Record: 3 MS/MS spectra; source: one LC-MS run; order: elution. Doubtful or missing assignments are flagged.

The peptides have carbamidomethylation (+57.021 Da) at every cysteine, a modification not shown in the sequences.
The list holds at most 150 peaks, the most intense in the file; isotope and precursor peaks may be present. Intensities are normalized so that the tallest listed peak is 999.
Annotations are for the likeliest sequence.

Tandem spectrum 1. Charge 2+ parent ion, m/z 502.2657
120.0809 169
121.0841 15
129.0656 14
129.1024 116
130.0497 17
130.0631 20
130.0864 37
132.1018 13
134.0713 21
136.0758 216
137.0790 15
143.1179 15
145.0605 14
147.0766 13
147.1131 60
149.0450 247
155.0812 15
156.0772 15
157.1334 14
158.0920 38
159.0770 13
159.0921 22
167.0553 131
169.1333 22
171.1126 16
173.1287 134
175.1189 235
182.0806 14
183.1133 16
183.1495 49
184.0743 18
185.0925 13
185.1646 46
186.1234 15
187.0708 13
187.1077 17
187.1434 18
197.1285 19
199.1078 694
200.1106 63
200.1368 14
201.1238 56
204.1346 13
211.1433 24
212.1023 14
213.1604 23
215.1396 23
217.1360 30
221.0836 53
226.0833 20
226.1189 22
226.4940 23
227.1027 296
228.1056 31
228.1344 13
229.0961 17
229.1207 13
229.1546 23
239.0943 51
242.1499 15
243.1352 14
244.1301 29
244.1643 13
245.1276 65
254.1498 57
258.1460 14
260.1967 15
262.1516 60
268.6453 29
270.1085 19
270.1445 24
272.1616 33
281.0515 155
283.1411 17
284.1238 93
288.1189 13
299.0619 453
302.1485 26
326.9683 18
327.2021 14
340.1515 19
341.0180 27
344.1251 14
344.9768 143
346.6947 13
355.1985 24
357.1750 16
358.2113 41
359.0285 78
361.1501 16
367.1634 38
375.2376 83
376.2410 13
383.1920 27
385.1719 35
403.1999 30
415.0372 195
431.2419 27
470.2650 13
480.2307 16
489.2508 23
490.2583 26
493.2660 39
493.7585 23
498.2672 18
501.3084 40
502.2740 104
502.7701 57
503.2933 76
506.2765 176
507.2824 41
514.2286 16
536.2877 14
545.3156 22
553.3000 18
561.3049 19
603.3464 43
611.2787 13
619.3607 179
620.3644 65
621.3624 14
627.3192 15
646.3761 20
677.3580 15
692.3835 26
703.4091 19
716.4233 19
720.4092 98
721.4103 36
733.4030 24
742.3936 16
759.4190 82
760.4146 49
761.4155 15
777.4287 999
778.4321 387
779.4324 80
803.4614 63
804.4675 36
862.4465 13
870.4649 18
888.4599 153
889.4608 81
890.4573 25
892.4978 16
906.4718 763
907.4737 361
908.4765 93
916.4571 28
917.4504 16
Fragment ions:
  175.1189 y(1)
  262.1516 y(2)
  375.2376 y(3)
  506.2765 y(4)
  619.3607 y(5)
  720.4092 y(6)
  777.4287 y(7)
  906.4718 y(8)
  227.1027 b(2)
  284.1238 b(3)
  385.1719 b(4)
  158.0920 y(1)-NH3
  245.1276 y(2)-NH3
  358.2113 y(3)-NH3
  489.2508 y(4)-NH3
  759.4190 y(7)-H2O
  888.4599 y(8)-H2O
  367.1634 b(4)-H2O
  199.1078 a(2)
  357.1750 a(4)
  493.2660 precursor-H2O++
  159.0770 internal GT
  173.1287 internal LS-CO
  183.1133 internal LS-H2O
  187.0708 internal EG
  187.1434 internal TL-CO
  197.1285 internal TL-H2O
  201.1238 internal LS
  215.1396 internal TL
  254.1498 internal GTL-H2O
  270.1085 internal EGT-H2O
  272.1616 internal GTL
  288.1189 internal EGT
  403.1999 internal GTLM
  200.1106 a(2) 13C
  228.1056 b(2) 13C
  376.2410 y(3) 13C
  507.2824 y(4) 13C
  620.3644 y(5) 13C
  621.3624 y(5) 13C2
  721.4103 y(6) 13C
  778.4321 y(7) 13C
  779.4324 y(7) 13C2
  889.4608 y(8)-H2O 13C
  890.4573 y(8)-H2O 13C2
  907.4737 y(8) 13C
  908.4765 y(8) 13C2
Candidates:
  PEGTLMLSR - 99%
Intensity explained: 59% | Bond coverage: 8 of 8

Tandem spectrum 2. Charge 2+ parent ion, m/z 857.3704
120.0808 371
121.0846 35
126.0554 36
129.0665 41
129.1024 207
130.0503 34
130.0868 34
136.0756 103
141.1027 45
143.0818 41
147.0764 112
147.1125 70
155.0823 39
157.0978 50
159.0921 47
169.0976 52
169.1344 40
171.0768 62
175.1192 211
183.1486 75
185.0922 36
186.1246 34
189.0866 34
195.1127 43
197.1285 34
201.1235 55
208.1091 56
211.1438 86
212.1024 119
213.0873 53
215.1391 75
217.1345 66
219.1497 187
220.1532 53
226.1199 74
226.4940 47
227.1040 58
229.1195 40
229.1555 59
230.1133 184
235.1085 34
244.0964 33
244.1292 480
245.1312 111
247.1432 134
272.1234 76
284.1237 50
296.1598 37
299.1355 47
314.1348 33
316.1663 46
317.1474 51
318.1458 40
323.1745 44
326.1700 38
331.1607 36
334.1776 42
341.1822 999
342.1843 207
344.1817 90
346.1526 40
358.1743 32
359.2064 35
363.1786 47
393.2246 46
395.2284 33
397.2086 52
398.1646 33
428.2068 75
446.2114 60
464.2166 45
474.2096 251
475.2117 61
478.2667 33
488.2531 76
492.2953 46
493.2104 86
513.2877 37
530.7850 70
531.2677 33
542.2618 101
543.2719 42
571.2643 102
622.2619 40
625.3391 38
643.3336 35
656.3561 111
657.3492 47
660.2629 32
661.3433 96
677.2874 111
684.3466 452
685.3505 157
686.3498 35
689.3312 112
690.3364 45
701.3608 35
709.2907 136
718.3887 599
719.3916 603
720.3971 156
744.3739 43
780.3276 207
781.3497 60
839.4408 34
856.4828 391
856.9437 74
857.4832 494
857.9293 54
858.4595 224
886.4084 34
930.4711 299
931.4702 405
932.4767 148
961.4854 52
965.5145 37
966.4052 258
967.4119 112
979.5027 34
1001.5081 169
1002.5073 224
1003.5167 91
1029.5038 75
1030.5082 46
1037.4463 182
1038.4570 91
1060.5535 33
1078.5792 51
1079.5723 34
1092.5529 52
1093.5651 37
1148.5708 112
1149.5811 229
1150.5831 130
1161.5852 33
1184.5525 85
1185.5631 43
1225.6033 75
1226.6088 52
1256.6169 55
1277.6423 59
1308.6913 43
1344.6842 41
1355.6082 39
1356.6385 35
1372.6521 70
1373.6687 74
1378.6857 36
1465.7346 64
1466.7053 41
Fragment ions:
  175.1192 y(1)
  493.2104 y(4)
  622.2619 y(5)
  709.2907 y(6)
  780.3276 y(7)
  966.4052 y(8)
  1037.4463 y(9)
  157.0978 b(1)
  272.1234 b(2)
  677.2874 b(6)
  398.1646 b(4)-H2O
  660.2629 b(6)-NH3
  129.1024 a(1)
  244.1292 a(2)
  331.1607 a(3)
  120.0808 F immonium
  159.0921 W immonium
  121.0846 F immonium 13C
  245.1312 a(2) 13C
  967.4119 y(8) 13C
  1038.4570 y(9) 13C
Candidates:
  (carb)-LDSGNFAWASEGCTR - 75%

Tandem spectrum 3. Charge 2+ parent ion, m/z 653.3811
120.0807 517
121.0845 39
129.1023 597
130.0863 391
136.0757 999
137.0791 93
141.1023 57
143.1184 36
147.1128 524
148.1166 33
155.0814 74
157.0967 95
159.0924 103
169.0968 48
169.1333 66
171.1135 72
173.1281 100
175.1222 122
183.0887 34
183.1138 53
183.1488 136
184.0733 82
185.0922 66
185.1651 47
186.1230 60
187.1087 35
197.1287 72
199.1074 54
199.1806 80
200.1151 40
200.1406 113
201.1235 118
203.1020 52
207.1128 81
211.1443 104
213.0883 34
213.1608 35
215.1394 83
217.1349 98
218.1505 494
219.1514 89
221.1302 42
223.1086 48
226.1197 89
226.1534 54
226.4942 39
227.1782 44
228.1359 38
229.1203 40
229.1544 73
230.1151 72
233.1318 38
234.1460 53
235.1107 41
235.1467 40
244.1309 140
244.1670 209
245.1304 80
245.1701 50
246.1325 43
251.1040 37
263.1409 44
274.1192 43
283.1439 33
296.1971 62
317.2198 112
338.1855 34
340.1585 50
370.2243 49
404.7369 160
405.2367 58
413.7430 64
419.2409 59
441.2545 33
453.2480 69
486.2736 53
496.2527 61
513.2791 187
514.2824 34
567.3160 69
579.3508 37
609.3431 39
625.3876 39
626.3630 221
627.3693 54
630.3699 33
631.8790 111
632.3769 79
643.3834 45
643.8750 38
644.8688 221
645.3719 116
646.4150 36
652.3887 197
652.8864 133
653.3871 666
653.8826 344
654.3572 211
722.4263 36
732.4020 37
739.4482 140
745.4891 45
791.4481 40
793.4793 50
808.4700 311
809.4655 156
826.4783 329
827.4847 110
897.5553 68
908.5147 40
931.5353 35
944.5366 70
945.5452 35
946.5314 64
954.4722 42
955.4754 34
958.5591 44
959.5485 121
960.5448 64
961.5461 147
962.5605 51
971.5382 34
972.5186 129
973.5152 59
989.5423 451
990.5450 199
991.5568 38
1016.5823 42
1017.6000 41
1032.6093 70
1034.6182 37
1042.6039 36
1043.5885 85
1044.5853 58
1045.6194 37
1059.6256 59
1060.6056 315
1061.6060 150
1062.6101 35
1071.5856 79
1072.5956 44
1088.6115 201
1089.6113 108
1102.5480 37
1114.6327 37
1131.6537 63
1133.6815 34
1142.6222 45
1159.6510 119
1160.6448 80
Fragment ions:
  147.1128 y(1)
  218.1505 y(2)
  317.2198 y(3)
  567.3160 y(5)
  793.4793 y(7)
  908.5147 y(8)
  200.1151 b(1)
  513.2791 b(4)
  626.3630 b(5)
  739.4482 b(6)
  370.2243 b(6)++
  826.4783 b(7)
  413.7430 b(7)++
  989.5423 b(8)
  1088.6115 b(9)
  1159.6510 b(10)
  129.1023 y(1)-H2O
  130.0863 y(1)-NH3
  200.1406 y(2)-H2O
  201.1235 y(2)-NH3
  496.2527 b(4)-NH3
  609.3431 b(5)-NH3
  722.4263 b(6)-NH3
  808.4700 b(7)-H2O
  404.7369 b(7)-H2O++
  971.5382 b(8)-H2O
  972.5186 b(8)-NH3
  486.2736 b(8)-H2O++
  1071.5856 b(9)-NH3
  1142.6222 b(10)-NH3
  961.5461 a(8)
  1131.6537 a(10)
  644.8688 precursor-NH3++
  143.1184 internal VA-CO
  171.1135 internal VA
  223.1086 internal SY-CO
  229.1203 internal DL
  235.1467 internal YV-CO
  251.1040 internal SY
  263.1409 internal YV
  136.0757 Y immonium
  137.0791 Y immonium 13C
  148.1166 y(1) 13C
  219.1514 y(2) 13C
  405.2367 b(7)-H2O++ 13C
  514.2824 b(4) 13C
  627.3693 b(5) 13C
  645.3719 precursor-NH3++ 13C
  827.4847 b(7) 13C
  973.5152 b(8)-NH3 13C
  990.5450 b(8) 13C
  991.5568 b(8) 13C2
  1072.5956 b(9)-NH3 13C
  1089.6113 b(9) 13C
  1160.6448 b(10) 13C
Candidates:
  (carb)-RVVDLISYVAK - 85%
Intensity explained: 51% | Bond coverage: 9 of 10

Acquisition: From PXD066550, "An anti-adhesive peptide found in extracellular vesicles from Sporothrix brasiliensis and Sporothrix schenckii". Origin (species): Sporothrix sp. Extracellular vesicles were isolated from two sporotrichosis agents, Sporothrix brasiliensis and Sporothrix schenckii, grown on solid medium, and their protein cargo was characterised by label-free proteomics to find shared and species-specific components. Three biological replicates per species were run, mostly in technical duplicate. Proteolytic enzyme: trypsin. The instrument in this experiment was Orbitrap Exploris 480; ions were fragmented by HCD.